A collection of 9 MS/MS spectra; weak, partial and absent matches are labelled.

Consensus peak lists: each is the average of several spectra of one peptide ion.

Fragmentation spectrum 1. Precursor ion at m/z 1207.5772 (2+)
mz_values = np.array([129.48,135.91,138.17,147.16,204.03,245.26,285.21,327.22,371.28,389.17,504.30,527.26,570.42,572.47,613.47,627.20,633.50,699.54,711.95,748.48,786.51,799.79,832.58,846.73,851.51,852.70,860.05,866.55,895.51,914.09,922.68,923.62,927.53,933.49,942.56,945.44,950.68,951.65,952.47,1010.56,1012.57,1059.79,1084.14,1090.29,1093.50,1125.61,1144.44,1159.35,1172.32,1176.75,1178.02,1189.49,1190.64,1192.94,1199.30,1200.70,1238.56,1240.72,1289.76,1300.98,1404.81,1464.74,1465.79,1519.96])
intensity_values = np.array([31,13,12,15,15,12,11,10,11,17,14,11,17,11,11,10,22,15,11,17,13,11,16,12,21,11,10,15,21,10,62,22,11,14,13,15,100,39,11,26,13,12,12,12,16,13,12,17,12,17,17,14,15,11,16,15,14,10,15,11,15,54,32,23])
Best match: RQQNGGPLVPEIDDFDEDELK (confidence 0.99)
Matched intensity: 50%
Peaks accounted for: [(147.16, "y1"), (285.21, "b2"), (504.30, "y4"), (527.26, "b4"), (613.47, "a6"), (633.50, "y5"), (748.48, "y6"), (851.51, "b8"), (852.70, "b8 M+1"), (895.51, "y7"), (922.68, "a9"), (950.68, "b9"), (951.65, "b9 M+1"), (1010.56, "y8"), (1125.61, "y9"), (1176.75, "b11"), (1238.56, "y10"), (1289.76, "b12"), (1404.81, "b13"), (1464.74, "y12"), (1465.79, "y12 M+1"), (1519.96, "b14")]

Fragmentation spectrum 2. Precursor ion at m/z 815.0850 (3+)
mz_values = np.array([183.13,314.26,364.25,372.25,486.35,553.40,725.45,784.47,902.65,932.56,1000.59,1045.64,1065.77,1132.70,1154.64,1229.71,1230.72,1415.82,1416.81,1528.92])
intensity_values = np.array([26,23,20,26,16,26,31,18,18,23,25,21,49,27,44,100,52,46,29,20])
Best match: TIVTEPHHIWPSLNDEQWLK (confidence 0.90)
Matched intensity: 65%
Peaks accounted for: [(314.26, "b3"), (932.56, "y7"), (1000.59, "a9"), (1045.64, "y8"), (1065.77, "y17++"), (1132.70, "y9"), (1229.71, "y10"), (1230.72, "y10 M+1"), (1415.82, "y11"), (1416.81, "y11 M+1"), (1528.92, "y12")]

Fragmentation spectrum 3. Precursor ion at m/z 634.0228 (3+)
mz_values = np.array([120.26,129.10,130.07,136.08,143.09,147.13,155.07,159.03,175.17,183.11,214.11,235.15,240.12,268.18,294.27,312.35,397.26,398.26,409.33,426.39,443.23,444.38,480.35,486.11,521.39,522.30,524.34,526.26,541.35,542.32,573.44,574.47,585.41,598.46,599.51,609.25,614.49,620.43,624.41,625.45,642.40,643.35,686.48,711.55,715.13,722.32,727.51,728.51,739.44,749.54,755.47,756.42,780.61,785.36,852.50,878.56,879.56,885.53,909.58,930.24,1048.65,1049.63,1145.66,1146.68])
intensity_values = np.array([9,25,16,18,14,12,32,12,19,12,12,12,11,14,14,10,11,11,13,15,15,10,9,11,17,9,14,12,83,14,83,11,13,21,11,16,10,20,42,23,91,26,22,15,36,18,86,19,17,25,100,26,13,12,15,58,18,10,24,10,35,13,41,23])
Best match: RIGVN[+0.9840]TIPGIEEVNIFK (confidence 0.99)
Matched intensity: 65%
Peaks accounted for: [(120.26, "imm F"), (129.10, "y1-H2O or a1"), (147.13, "y1"), (294.27, "y2"), (409.33, "b4-NH3"), (426.39, "b4"), (521.39, "y4"), (524.34, "b5-NH3"), (541.35, "b5"), (542.32, "b5 M+1"), (573.44, "y10++"), (620.43, "y5"), (624.41, "b6-H2O"), (625.45, "b6-H2O M+1"), (642.40, "b6"), (643.35, "b6 M+1"), (727.51, "a7"), (749.54, "y6"), (755.47, "b7"), (756.42, "b7 M+1"), (852.50, "b8"), (878.56, "y7"), (879.56, "y7 M+1"), (909.58, "b9"), (1048.65, "y9"), (1049.63, "y9 M+1"), (1145.66, "y10"), (1146.68, "y10 M+1")]

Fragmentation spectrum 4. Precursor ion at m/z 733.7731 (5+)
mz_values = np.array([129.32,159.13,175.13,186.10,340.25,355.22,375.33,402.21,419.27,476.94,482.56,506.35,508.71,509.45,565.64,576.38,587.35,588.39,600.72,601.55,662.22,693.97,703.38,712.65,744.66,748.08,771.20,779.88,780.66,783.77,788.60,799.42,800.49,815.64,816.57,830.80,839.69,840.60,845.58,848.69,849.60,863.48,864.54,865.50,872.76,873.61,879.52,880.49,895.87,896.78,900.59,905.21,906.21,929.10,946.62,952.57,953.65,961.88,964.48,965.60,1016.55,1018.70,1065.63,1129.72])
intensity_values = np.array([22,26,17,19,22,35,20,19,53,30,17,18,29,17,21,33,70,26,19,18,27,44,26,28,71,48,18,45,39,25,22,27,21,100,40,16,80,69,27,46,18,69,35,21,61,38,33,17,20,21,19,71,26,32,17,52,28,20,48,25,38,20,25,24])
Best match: RM[+15.9949]DPAFETPNKPPPTLLNAATWALHM[+15.9949]GVSSNLR (confidence 0.99)
Matched intensity: 50%
Peaks accounted for: [(159.13, "imm W"), (175.13, "y1"), (402.21, "b3-NH3 or y3"), (419.27, "b3"), (565.64, "y10++"), (576.38, "y5"), (587.35, "b5"), (693.97, "y12++"), (703.38, "b19+++"), (744.66, "y13++"), (815.64, "y15++"), (848.69, "b15++"), (863.48, "b7"), (864.54, "b7 M+1"), (872.76, "y16++"), (879.52, "y8"), (880.49, "y8 M+1"), (905.21, "b16++"), (929.10, "y17++"), (952.57, "b17-H2O++"), (961.88, "b17++"), (964.48, "b8"), (965.60, "b8 M+1"), (1016.55, "y9"), (1018.70, "b18++"), (1129.72, "y10")]

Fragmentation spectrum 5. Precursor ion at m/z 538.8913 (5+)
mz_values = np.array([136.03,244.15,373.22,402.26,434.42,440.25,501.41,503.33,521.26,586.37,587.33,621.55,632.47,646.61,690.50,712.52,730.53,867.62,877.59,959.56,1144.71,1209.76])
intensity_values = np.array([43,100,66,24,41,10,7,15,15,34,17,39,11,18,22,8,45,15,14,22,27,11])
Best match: RMLETSFPGIHVILHNYPPPFPK (confidence 0.60)
Peaks accounted for: [(136.03, "imm Y"), (244.15, "y2"), (373.22, "a3 or y3-H2O"), (501.41, "b9-H2O++"), (690.50, "a6"), (959.56, "y8"), (1209.76, "y10")]

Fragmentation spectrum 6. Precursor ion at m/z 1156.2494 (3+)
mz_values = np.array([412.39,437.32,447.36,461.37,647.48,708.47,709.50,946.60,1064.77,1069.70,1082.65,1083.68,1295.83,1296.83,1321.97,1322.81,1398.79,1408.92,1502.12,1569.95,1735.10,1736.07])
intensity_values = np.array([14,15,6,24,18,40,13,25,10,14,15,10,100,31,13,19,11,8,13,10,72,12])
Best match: VDHLSGVVQFGTVDIESDGLSDHLSVLADSLNK (confidence 0.90)
Matched intensity: 70%; Source protein: Eukaryotic translation initiation factor 3 subunit A (TIF3A1, Q9XHR2)
Peaks accounted for: [(437.32, "a4"), (447.36, "b4-H2O"), (461.37, "y4"), (647.48, "y6"), (708.47, "b7"), (709.50, "b7 M+1"), (946.60, "y9"), (1064.77, "y20++"), (1069.70, "b21-H2O++ or b31+++"), (1082.65, "b10"), (1083.68, "b10 M+1"), (1295.83, "b25-H2O++"), (1321.97, "y25-H2O++"), (1322.81, "b13-NH3"), (1398.79, "y13"), (1502.12, "y29++")]

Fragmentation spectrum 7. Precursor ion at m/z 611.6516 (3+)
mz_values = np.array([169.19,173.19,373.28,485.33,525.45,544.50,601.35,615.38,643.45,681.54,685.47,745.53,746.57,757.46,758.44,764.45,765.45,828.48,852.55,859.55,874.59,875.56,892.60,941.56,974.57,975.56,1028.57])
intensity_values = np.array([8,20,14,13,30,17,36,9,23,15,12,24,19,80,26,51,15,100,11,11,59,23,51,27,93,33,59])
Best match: RTALTYVSLADGSWHR (confidence 0.90)
Matched intensity: 52%
Peaks accounted for: [(525.45, "b5-H2O"), (757.46, "y6"), (758.44, "y6 M+1"), (828.48, "y7"), (874.59, "b8-H2O"), (875.56, "b8-H2O M+1"), (892.60, "b8"), (941.56, "y8"), (1028.57, "y9")]

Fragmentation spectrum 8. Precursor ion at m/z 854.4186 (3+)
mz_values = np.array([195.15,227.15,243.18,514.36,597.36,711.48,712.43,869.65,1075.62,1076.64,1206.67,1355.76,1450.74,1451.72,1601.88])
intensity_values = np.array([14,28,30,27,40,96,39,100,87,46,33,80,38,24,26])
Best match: RSAAQLELEIEDMGGHLNAYTSR (confidence 0.90)
Matched intensity: 90%
Peaks accounted for: [(227.15, "b2-NH3"), (514.36, "b5"), (597.36, "y5"), (711.48, "y6"), (712.43, "y6 M+1"), (869.65, "b16++ or b8"), (1075.62, "y10"), (1076.64, "y10 M+1"), (1206.67, "y11"), (1355.76, "b12"), (1450.74, "y13"), (1451.72, "y13 M+1")]

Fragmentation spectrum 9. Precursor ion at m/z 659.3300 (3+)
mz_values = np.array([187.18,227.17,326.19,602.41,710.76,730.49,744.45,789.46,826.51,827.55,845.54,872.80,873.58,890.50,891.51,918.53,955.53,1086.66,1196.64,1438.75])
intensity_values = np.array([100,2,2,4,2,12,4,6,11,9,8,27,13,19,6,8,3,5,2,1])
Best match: TIQM[+15.9949]REDLENEVNQIK (confidence 0.60)
Peaks accounted for: [(187.18, "a2"), (326.19, "b3-NH3"), (730.49, "y6"), (826.51, "y7-H2O"), (872.80, "y14-H2O++ or y14-NH3++"), (890.50, "b7"), (891.51, "b7 M+1"), (955.53, "y8-H2O"), (1086.66, "y9")]

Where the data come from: The sample analysed here came from Zea mays. Which fragmentation method? HCD. Fragment m/z values are accurate only to about 0.5.